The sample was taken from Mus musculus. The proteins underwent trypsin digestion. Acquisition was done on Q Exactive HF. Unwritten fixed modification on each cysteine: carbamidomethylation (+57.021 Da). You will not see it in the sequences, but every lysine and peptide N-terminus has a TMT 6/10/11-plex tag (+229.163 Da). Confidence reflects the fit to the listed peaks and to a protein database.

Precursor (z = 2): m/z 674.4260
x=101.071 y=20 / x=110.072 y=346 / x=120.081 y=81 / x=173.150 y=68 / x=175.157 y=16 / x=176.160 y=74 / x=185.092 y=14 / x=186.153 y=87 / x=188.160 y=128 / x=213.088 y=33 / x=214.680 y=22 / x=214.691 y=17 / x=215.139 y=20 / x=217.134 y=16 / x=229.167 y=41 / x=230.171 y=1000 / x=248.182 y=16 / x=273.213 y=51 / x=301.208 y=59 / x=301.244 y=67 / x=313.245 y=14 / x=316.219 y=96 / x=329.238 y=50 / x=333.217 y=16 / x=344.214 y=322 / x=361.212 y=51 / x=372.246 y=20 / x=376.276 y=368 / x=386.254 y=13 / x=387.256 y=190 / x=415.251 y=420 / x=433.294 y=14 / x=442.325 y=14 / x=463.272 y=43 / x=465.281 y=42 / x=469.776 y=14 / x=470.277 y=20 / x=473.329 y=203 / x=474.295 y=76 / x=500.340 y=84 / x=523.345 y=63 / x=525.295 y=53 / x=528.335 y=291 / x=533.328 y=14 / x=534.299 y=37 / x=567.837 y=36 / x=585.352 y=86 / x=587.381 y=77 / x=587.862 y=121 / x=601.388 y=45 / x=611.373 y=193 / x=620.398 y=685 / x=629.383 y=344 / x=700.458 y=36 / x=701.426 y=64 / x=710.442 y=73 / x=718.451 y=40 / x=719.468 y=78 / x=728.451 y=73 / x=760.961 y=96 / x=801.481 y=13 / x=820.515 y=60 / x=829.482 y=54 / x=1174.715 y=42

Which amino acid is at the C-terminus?
K = lysine.

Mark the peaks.
376.276: y1, 523.345: y2, 620.398: y3, 719.468: y4, 820.515: y5, 344.214: b1, 415.251: b2, 528.335: b3, 629.383: b4, 728.451: b5, 611.373: b4-H2O, 710.442: b5-H2O, 316.219: a1, 387.256: a2, 500.340: a3, 601.388: a4, 700.458: a5, 215.139: int IT, 120.081: Imm-F, 230.171: cleaved tag

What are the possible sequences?
NAITVPFK
ID confidence: 99%

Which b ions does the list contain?
b1, b2, b3, b4 and b5.